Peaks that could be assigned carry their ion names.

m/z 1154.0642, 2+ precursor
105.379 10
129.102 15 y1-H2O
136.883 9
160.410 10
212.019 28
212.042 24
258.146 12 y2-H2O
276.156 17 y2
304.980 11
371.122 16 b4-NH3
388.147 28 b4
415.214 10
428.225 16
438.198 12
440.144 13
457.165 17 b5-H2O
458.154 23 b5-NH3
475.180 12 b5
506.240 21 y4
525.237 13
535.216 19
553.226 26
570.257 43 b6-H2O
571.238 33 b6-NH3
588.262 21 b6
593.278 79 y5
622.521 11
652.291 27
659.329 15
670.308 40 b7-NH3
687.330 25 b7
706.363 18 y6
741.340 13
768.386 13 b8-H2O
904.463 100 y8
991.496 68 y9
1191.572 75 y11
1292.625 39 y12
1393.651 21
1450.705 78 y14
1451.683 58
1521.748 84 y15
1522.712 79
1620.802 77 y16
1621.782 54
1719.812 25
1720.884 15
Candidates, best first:
#1 NGTDSLVVAGTTGE(+14.02)SPTLSTEEK [90%]
Mods: methylation on E14
Theoretical neutral mass: 2306.1125 Da
Error: +0.6 ppm
Matched intensity: 65%
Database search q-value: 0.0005
Protein: 4-hydroxy-tetrahydrodipicolinate synthase (dapA, Q04796)
Stretches of unproven order: N1-D4, G10-T11, G13-E14, P16-T17, T20-E21, E22-K23

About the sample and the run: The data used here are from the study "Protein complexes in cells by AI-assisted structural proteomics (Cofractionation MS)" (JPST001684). The sample analysed here came from Bacillus subtilis subsp. subtilis str. 168. Sample details: strain: 168. The protease used was trypsin. The measurements were made on Q Exactive.